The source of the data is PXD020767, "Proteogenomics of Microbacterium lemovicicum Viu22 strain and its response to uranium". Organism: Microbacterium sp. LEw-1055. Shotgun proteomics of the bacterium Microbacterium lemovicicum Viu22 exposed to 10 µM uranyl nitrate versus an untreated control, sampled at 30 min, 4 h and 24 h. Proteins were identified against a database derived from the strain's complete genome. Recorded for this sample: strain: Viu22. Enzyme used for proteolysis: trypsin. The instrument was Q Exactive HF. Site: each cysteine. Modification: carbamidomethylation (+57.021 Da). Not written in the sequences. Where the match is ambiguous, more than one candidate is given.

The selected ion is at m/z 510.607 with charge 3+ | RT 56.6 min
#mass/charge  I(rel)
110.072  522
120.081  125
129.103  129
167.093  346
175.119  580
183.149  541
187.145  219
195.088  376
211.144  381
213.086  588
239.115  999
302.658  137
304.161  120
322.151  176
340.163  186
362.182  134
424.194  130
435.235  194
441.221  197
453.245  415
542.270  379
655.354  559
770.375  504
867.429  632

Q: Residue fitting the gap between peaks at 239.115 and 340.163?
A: A gap of 101.048 fits threonine (T), residue mass 101.048.

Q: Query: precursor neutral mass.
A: Multiplying (m/z − 1.00728) by 3 gives a neutral mass of 1528.799 Da.

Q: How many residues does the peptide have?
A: Number of residues: 13.

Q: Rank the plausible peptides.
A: THTLPLPDLTHER
ID confidence: 0.99
Alternatives: none found

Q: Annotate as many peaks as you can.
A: 239.115 b2 | 867.429 y7 | 213.086 int(PD) | 175.119 y1 | 655.354 y5 | 183.149 int(LP-CO) | 110.072 immonium H | 770.375 y6 | 453.245 b4 | 211.144 int(LP) | 542.270 y4 | 441.221 y3 | 435.235 b4-H2O | 340.163 b3 | 322.151 b3-H2O | 424.194 y3-NH3 | 304.161 y2

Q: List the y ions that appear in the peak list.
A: y1, y2, y3, y4, y5, y6 and y7.

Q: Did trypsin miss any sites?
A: Zero missed sites.

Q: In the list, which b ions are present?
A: b2, b3 and b4.

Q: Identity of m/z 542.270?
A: m/z 542.270 is labelled y4, which refers to the last 4 residues (THER), charge 1+.